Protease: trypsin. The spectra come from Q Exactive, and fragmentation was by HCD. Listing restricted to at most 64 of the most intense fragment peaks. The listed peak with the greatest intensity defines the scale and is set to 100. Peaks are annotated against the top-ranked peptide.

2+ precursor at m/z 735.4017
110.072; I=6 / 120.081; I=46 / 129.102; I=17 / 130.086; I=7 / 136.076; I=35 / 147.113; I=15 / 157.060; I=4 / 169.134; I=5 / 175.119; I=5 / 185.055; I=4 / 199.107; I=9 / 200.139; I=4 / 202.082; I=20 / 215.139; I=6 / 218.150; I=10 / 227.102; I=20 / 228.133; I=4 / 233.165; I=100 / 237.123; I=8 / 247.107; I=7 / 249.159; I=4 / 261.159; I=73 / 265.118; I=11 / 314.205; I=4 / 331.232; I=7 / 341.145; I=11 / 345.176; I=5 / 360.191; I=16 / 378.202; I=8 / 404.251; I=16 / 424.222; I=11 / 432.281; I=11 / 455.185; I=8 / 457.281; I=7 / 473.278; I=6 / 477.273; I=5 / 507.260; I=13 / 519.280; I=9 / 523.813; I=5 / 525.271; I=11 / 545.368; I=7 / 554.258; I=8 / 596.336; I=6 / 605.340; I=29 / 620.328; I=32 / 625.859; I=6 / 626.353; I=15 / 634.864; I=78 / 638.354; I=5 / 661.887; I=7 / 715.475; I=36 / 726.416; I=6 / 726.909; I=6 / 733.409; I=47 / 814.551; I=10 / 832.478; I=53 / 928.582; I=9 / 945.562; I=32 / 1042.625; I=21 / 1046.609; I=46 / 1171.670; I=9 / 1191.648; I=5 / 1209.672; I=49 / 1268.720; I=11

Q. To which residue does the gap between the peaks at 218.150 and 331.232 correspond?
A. It works out to 113.082, which fits leucine or isoleucine (L/I) (residue mass 113.084).

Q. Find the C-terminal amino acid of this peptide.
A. The residue is lysine (K).

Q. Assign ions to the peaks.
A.
* 147.11 = y1+
* 218.15 = y2+
* 331.23 = y3+
* 432.28 = y4+
* 545.37 = y5+
* 715.48 = y7+
* 928.58 = y9+
* 1042.63 = y10+
* 1171.67 = y11+
* 1268.72 = y12+
* 634.86 = y12++
* 202.08 = b2+
* 129.10 = y1-H2O+
* 130.09 = y1-NH3+
* 200.14 = y2-H2O+
* 314.21 = y3-NH3+
* 625.86 = y12-H2O++
* 626.35 = y12-NH3++
* 185.06 = b2-NH3+
* 341.15 = internal NPE
* 455.19 = internal NPEN
* 554.26 = internal PENNV

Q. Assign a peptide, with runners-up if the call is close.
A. SNPENNVGLLTLAK
Probability: 0.99